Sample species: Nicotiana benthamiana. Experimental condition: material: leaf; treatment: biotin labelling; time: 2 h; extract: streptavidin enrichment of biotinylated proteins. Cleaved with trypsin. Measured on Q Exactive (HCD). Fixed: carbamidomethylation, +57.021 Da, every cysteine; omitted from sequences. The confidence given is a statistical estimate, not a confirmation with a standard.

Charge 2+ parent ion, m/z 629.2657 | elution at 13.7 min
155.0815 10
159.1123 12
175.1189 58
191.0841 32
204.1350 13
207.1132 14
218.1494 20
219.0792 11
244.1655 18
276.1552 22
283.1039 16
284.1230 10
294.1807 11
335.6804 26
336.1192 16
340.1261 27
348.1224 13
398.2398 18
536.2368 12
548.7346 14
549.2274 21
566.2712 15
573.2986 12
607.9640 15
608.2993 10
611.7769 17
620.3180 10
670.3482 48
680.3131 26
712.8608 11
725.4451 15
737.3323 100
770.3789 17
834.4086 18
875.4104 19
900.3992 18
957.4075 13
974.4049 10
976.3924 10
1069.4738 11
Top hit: EGGGGYGGGGYGGGR (near certain)
Mods: none
Precursor error: -0.1 ppm
Intensity explained: 36%
Cleavages seen: 7 of 14
Residues whose order the peaks leave open: E1-G2, G10-G14
Fragment ions: 175.1189 = y1 | 283.1039 = b4-H2O | 340.1261 = b5-H2O | 536.2368 = y13(2+) | 566.2712 = y6 | 680.3131 = y8 | 737.3323 = y9 | 900.3992 = y10 | 957.4075 = y11